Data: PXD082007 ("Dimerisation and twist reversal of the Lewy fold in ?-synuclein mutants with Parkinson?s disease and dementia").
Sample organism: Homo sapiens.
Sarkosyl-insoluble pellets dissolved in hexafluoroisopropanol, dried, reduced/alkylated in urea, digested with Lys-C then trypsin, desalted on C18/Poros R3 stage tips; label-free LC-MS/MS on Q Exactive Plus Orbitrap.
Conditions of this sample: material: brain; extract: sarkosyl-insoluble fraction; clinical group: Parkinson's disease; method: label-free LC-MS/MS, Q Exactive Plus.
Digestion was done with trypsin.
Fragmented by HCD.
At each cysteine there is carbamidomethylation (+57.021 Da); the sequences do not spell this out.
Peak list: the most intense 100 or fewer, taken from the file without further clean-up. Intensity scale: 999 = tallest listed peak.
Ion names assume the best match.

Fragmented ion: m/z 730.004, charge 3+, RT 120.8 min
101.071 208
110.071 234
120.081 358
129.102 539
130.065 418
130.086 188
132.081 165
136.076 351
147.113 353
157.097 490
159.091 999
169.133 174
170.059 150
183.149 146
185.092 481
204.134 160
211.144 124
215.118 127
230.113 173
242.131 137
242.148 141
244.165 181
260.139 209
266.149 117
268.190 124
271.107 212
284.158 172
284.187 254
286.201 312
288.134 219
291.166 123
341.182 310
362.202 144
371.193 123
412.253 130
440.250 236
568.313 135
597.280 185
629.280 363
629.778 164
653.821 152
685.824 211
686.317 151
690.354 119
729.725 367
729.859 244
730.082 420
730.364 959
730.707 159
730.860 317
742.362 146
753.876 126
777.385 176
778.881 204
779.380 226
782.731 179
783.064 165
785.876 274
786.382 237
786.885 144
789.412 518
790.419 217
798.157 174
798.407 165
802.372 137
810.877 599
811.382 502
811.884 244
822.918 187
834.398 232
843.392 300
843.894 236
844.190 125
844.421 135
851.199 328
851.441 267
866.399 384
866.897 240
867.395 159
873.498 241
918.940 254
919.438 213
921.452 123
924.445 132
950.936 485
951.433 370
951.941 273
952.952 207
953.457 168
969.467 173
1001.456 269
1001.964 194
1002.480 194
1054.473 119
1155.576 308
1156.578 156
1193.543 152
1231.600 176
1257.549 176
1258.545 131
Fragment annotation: 101.07 = imm. Q, 120.08 = imm. F, 129.10 = y1-H2O, 130.09 = y1-NH3, 147.11 = y1, 159.09 = imm. W, 204.13 = y2, 230.11 = y5-H2O++, 260.14 = a2, 288.13 = b2, 291.17 = y3, 362.20 = y4, 597.28 = y12-CH4SO++, 629.28 = y12++, 629.78 = y12++ isotope, 653.82 = y13-CH4SO++, 685.82 = y13++, 690.35 = y7, 742.36 = y14++, 753.88 = y15-CH4SO++, 777.39 = y8, 785.88 = y15++, 786.38 = y15++ isotope, 786.89 = y15++ 2nd isotope, 843.39 = y16++, 843.89 = y16++ isotope, 918.94 = y18-CH4SO++, 919.44 = y18-CH4SO++ isotope, 924.45 = y9, 950.94 = y18++, 951.43 = y18++ isotope, 951.94 = y18++ 2nd isotope, 969.47 = y19-CH4SO++, 1001.46 = y19++, 1001.96 = y19++ isotope, 1257.55 = y12, 1258.55 = y12 isotope
Proposed peptides:
1. WTSQDSLLGM(ox)EFSGRDASGK | 99%
Modifications: oxidation on M10; Chemical formula: C92H142N26O34S; Monoisotopic mass: 2186.9902 Da; Bond coverage: 14 of 19; From protein: Fatty acid synthase (FASN, P49327); Position in protein: 1592-1611; Precursor neutral mass: 2186.990 Da; Residues whose order the peaks leave open: S3-Q4, G9-E11, G14-D16